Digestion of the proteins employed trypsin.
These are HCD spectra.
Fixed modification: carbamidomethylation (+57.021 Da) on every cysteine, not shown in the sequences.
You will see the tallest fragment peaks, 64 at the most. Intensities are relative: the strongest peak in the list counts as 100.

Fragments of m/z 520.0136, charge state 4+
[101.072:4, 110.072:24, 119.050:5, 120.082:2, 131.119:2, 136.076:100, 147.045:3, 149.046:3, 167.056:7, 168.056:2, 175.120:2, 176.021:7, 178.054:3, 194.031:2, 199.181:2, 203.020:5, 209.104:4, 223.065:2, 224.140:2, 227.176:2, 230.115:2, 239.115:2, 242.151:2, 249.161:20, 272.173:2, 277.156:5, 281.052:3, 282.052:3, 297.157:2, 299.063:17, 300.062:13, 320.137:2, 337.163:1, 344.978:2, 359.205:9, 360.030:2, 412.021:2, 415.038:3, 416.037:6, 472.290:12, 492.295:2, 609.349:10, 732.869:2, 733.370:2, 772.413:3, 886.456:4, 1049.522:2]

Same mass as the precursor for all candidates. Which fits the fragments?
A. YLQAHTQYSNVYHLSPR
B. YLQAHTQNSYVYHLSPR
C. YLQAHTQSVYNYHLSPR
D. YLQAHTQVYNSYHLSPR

C fits best.

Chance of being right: 99%
Assigned peaks: immonium Q = 101.072; immonium H = 110.072; immonium Y = 136.076; y(1) = 175.120; int. AH = 209.104; int. TQ = 230.115; int. HT = 239.115; int. LQ = 242.151; a(2) = 249.161; y(2) = 272.173; b(2) = 277.156; int. QAH = 337.163; y(3) = 359.205; y(4) = 472.290; y(5) = 609.349; y(12) 2+ = 732.869; y(12) 2+ M+1 = 733.370; y(6) = 772.413; y(7) = 886.456; y(8) = 1049.522